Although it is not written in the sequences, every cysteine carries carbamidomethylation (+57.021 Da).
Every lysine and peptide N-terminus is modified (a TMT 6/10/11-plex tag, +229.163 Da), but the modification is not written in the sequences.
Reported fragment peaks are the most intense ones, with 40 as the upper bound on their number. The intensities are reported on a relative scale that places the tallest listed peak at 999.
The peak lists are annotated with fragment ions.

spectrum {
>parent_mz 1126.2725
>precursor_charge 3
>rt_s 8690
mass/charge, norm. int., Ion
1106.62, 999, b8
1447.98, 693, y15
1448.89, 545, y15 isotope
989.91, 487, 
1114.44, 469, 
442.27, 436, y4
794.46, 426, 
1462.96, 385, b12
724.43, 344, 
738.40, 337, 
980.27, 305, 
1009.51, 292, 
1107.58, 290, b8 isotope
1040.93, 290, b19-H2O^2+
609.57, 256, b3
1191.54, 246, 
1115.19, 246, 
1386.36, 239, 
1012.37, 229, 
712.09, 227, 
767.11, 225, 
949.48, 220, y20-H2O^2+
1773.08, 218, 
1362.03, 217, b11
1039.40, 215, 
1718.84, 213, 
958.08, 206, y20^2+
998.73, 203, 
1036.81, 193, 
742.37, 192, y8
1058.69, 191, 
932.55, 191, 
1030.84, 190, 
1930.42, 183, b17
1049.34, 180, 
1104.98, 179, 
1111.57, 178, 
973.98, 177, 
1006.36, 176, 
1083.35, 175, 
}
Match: TFMPGETLPSATPVIGTPAPTPELGAATPAVR (0.90)
Molecular formula: C149[13C]4H247N36[15N]O46S
Bonds covered: 7 of 31
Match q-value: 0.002
Source protein: CNH domain-containing protein (PAPYR_4452, A0ABQ8UPQ9)
Protein's organism: Paratrimastix pyriformis
Observed mass: 3375.796 Da

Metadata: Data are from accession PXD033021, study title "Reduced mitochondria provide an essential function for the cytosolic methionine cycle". Species sampled: Paratrimastix pyriformis. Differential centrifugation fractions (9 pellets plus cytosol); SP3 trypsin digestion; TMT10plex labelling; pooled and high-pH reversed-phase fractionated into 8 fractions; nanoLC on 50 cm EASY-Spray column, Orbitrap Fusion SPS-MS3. Sample details: material: cells; tmt channels: differential centrifugation subcellular fractions (LOPIT). Proteolysis was carried out with trypsin. Instrument: Orbitrap Fusion (fragmentation by CID). Fragment masses are of low resolution, good to about 0.5 m/z.